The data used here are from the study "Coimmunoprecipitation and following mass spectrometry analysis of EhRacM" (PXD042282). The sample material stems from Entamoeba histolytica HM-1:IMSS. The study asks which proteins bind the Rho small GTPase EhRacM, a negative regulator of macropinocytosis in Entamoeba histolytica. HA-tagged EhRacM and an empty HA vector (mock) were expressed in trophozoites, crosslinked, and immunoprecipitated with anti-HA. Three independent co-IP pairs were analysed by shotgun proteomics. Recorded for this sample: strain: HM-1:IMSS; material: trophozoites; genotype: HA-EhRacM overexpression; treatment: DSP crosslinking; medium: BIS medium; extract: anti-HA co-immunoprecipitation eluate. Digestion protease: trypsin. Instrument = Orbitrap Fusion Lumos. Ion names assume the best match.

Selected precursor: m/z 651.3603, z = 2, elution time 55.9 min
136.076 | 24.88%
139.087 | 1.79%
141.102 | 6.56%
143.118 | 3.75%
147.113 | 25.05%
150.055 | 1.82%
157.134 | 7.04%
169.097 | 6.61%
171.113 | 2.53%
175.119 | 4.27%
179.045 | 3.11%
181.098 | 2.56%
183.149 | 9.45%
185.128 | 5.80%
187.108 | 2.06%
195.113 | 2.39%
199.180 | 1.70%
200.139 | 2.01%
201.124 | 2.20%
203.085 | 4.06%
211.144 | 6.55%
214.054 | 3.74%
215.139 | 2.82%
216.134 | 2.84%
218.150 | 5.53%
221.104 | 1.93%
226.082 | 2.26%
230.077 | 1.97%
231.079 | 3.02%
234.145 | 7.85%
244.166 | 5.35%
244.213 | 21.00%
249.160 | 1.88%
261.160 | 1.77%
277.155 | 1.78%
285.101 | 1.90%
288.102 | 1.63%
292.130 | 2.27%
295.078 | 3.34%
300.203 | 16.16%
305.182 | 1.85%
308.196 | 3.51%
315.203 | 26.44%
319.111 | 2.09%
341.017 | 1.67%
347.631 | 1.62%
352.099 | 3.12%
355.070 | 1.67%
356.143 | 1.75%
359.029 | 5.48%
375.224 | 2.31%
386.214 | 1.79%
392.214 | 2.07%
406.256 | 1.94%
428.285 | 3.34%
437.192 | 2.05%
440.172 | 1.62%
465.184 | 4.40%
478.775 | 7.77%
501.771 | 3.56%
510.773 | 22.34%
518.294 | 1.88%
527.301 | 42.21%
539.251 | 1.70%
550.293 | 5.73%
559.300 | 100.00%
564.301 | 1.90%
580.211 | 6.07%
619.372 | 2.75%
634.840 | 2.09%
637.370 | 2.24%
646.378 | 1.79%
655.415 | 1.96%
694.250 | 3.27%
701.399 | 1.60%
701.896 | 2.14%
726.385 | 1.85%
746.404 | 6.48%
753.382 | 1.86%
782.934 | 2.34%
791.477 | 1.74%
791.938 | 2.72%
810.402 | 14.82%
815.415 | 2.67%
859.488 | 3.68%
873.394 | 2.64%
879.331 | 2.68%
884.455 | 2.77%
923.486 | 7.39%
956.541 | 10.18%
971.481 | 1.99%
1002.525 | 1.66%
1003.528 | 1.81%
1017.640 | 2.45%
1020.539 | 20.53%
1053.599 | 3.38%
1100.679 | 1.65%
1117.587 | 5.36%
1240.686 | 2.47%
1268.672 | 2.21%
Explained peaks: {"y1 +K": 147.113, "y2 +S": 234.145, "y3 +A": 305.182, "y4 +S": 392.214, "y5 +M[Oxidation]": 539.251, "y7 +TL": 753.382, "y8 +G": 810.402, "y9 +L": 923.486, "y10 +P": 1020.539, "y10^2": 510.773, "y11 +P": 1117.587, "y11^2": 559.300, "b2 +IA": 185.128, "y2-H2O": 216.134, "y8-CH4SO": 746.404, "y9-CH4SO": 859.488, "y10-CH4SO": 956.541, "y10-H2O": 1002.525, "y10-CH4SO^2": 478.775, "y10-H2O^2": 501.771, "y11-CH4SO": 1053.599, "y11-CH4SO^2": 527.301, "y11-H2O^2": 550.293, "a2": 157.134, "int PPL": 308.196, "y10-H2O+i": 1003.528}
Top hit: IAPPLGTLM[Oxidation]SASK
Certainty: 99%
Other candidates: none in contention
Elemental formula: C57H100N14O18S | Bond coverage: 10 of 12 | Order taken from the database: I1-A2, T7-L8